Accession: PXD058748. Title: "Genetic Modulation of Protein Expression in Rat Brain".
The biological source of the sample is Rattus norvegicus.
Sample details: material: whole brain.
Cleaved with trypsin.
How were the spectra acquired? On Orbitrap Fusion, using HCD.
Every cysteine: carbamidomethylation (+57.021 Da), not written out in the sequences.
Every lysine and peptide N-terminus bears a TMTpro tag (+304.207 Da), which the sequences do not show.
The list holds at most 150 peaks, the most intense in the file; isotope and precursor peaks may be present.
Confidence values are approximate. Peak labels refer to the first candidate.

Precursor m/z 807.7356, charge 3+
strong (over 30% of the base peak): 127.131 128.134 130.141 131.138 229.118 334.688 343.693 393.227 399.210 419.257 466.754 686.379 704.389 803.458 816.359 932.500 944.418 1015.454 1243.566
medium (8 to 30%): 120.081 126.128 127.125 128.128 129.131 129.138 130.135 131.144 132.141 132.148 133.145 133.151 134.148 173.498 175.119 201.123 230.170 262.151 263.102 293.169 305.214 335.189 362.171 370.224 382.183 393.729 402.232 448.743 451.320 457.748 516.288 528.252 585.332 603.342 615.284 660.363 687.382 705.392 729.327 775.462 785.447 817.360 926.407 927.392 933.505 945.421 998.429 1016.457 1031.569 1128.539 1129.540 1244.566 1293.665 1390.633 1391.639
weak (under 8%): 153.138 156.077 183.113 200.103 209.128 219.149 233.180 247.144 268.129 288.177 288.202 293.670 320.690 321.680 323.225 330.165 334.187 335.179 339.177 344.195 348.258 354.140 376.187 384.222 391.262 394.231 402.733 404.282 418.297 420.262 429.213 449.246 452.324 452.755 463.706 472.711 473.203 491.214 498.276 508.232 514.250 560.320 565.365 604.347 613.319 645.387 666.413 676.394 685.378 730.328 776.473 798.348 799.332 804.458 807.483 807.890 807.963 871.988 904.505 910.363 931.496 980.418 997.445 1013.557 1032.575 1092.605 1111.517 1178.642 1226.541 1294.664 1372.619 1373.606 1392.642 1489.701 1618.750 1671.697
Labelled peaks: 120.081: imm. F; 126.128: tag reporter; 127.125: tag reporter; 127.131: tag reporter; 128.128: tag reporter; 128.134: tag reporter; 129.131: tag reporter; 129.138: tag reporter; 130.135: tag reporter; 130.141: tag reporter; 131.138: tag reporter; 131.144: tag reporter; 132.141: tag reporter; 132.148: tag reporter; 133.145: tag reporter; 133.151: tag reporter; 134.148: tag reporter; 175.119: y1; 183.113: int(TV-H2O); 200.103: int(AQ); 201.123: int(TV); 219.149: int(VF-CO); 229.118: int(VE); 247.144: int(VF); 262.151: y2; 263.102: int(FD); 305.214: tag ion; 330.165: int(TVE); 354.140: int(SEH); 362.171: int(VFD); 376.187: int(EVF); 382.183: y3-NH3; 391.262: a1; 399.210: y3; 419.257: b1; 420.262: b1 13C; 463.706: y8-H2O++; 472.711: y8++; 491.214: int(EVFD); 508.232: y9++; 514.250: int(PSTVE); 528.252: y4; 585.332: b3-H2O; 603.342: b3; 604.347: b3 13C; 613.319: int(PSTVEV); 615.284: y5; 676.394: a4; 686.379: b4-H2O; 687.382: b4-H2O 13C; 704.389: b4; 705.392: b4 13C; 729.327: y6; 730.328: y6 13C; 775.462: a5; 785.447: b5-H2O; 798.348: y7-H2O; 799.332: y7-NH3; 803.458: b5; 804.458: b5 13C; 816.359: y7; 817.360: y7 13C; 904.505: a6; 926.407: y8-H2O; 927.392: y8-NH3; 932.500: b6; 933.505: b6 13C; 944.418: y8; 945.421: y8 13C; 997.445: y9-H2O; 998.429: y9-NH3; 1013.557: b7-H2O; 1015.454: y9; 1016.457: y9 13C; 1031.569: b7; 1032.575: b7 13C; 1111.517: y10-NH3; 1128.539: y10; 1129.540: y10 13C; 1178.642: b8; 1226.541: y11-NH3; 1243.566: y11; 1244.566: y11 13C; 1293.665: b9; 1294.664: b9 13C; 1372.619: y12-H2O; 1390.633: y12; 1391.639: y12 13C; 1392.642: y12 13C2; 1489.701: y13; 1618.750: y14
Ranking: {"NPSTVEVFDLAQSNSEHSR": "firm"}
Formula: C96[13C]7H162N28[15N]2O37 | Monoisotopic mass: 2420.1893 Da | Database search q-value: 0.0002 | Protein: Phosphoribosylformylglycinamidine synthase (Pfas, D4AB17) | Species: Rattus norvegicus | Precursor neutral mass: 2420.185 Da